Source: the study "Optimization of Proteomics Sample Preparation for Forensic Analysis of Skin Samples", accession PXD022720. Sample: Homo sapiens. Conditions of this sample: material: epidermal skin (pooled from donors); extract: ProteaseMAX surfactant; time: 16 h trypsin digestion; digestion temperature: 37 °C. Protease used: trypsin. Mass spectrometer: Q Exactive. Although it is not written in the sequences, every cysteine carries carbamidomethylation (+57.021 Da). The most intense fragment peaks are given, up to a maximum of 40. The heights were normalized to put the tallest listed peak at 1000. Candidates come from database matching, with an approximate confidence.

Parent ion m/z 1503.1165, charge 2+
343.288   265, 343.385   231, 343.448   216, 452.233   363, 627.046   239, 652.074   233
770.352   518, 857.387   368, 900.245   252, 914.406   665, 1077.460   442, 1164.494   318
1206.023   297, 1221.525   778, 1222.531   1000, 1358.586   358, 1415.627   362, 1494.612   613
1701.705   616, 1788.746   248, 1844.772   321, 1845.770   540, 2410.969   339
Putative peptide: GSGGSSYGSGGGSYGSGGGGGGHGSYGSGSSSGGYR
Conf.: 0.90
Modifications: none
Formula: C119H169N41O52
Error: +11.5 ppm
Backbone bonds with an ion: 9 of 35
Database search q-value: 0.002
From protein: Keratin, type II cytoskeletal 1 (KRT1, P04264)
Residues: 553-588
Assignments:
* 452.233 = y4
* 770.352 = y8
* 857.387 = y9
* 914.406 = y10
* 1077.460 = y11
* 1164.494 = y12
* 1221.525 = y13
* 1222.531 = y13 iso1
* 1358.586 = y14
* 1494.612 = p-NH3++
* 1844.772 = y22
* 1845.770 = y22 iso1